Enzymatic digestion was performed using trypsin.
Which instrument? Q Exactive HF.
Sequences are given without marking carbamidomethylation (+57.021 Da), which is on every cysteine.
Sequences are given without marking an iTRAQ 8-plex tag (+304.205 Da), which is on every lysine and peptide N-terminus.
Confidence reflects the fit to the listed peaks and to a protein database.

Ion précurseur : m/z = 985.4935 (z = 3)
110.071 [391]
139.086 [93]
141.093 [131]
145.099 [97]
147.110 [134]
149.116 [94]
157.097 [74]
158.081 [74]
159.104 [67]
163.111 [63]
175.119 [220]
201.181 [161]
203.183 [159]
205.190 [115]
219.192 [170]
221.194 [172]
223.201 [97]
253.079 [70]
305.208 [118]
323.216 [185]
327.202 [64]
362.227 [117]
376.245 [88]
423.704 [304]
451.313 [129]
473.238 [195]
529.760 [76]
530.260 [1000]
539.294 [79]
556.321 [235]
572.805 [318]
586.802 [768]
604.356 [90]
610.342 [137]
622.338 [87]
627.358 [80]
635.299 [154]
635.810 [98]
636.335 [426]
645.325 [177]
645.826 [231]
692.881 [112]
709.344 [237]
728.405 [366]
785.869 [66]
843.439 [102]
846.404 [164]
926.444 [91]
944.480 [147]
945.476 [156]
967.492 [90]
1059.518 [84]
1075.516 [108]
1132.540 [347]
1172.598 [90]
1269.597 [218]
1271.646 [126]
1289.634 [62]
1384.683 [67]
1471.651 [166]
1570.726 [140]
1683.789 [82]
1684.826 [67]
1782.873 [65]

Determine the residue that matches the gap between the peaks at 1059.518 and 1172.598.
Between the peaks lies a gap of 113.080, matching leucine or isoleucine (L/I), for which the residue mass is 113.084.

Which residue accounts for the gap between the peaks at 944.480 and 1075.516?
The step is 131.036; methionine (M) has residue mass 131.040 and matches it.

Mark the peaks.
y1 +R = 175.119, y5 = 556.321, y6 +A = 627.358, y7 +T = 728.405, y8 +D = 843.439, y9 +T = 944.480, y10 +M = 1075.516, y11 +G = 1132.540, y12 +H = 1269.597, y12^2 = 635.299, y14 +SD = 1471.651, y15 +V = 1570.726, y15^2 = 785.869, y16 +I = 1683.789, y17 +V = 1782.873, b1 +G = 362.227, b4 +MTD = 709.344, b5 +H = 846.404, b5^2 = 423.704, b6 +V = 945.476, b6^2 = 473.238, b7 +N = 1059.518, b7^2 = 530.260, b8 +I = 1172.598, b8^2 = 586.802, b9^2 +V = 636.335, b10^2 +I = 692.881, y5-NH3 = 539.294, int. VNI = 327.202, imm. H = 110.071

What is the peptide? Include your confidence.
1) GMTDHVNIVIVSDHGMTDTAPGNIR, probability 99%

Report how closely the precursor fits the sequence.
A theoretical m/z of 985.4970 puts the error at -3.6 ppm.

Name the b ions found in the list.
b1, b4, b5, b6, b7, b8, b9 and b10.